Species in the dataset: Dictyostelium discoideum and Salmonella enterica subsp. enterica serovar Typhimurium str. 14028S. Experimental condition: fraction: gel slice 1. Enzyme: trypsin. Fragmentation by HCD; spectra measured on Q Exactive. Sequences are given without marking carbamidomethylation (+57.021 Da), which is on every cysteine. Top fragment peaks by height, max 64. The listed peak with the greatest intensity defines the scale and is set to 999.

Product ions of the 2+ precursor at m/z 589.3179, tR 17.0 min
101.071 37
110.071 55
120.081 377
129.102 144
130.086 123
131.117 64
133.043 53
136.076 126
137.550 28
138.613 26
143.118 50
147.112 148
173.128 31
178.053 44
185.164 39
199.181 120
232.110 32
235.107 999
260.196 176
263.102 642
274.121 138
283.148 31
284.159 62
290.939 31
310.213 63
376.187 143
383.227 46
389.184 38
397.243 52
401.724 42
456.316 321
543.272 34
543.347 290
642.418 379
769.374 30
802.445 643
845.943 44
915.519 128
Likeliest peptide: DFLCVSPVIK
Confidence in the match: very strong, 99%
PTMs: only the fixed ones | Share of listed intensity explained: 83% | Backbone bonds with an ion: 7 of 9 | Order taken from the database: D1-F2, P7-V8
Ions assigned:
  147.112 y1
  260.196 y2
  456.316 y4
  543.347 y5
  642.418 y6
  802.445 y7
  401.724 y7^2
  263.102 b2
  376.187 b3
  129.102 y1-18
  130.086 y1-17
  235.107 a2
  274.121 int. LC
  284.159 int. VSP
  310.213 int. PVI
  383.227 int. VSPV
  397.243 int. SPVI
  120.081 imm F
  133.043 imm C(cam)